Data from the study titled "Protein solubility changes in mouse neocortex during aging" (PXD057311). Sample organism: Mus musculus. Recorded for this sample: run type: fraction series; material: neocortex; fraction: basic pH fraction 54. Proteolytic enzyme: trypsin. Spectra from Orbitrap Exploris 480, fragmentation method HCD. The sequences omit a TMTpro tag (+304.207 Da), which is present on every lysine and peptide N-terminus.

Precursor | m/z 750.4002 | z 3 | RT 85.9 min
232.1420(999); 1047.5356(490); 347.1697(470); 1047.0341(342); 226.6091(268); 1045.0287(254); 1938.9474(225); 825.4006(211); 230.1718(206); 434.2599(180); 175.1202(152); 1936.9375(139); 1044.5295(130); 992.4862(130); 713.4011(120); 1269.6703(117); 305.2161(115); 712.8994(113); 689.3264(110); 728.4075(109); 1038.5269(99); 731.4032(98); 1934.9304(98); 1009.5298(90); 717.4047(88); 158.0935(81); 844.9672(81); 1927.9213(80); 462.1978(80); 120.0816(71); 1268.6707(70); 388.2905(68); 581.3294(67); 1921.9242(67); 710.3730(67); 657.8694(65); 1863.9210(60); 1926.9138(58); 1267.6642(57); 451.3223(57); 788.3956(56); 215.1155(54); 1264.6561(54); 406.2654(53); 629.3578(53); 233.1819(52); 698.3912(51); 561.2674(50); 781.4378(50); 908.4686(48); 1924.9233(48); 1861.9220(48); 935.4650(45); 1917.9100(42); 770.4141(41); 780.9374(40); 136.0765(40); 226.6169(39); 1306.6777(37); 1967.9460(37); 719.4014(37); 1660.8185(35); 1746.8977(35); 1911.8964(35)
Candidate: EFEDKGFVQVDDGR [firm]
Mods: only the fixed ones
Precursor mass error: +7.4 ppm
Intensity explained: 51%
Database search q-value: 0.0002
Organism: Mus musculus
Fragment ions:
232.14 → y2
347.17 → y3
825.40 → b4
434.26 → b1
175.12 → y1
992.49 → y9
713.40 → y10(2+) M+1
305.22 → intact tag
712.90 → y10(2+)
689.33 → y6
731.40 → b7(2+)
1009.53 → b12(2+)
158.09 → y1-17
844.97 → b9(2+)
462.20 → y4
120.08 → immonium F
581.33 → b2
710.37 → b3
657.87 → b6(2+)
788.40 → y7
215.12 → y2-17
406.27 → a1
629.36 → b5(2+)
561.27 → y5
781.44 → b8(2+) M+1
908.47 → y13(2+)
935.47 → y8
770.41 → y11(2+)
780.94 → b8(2+)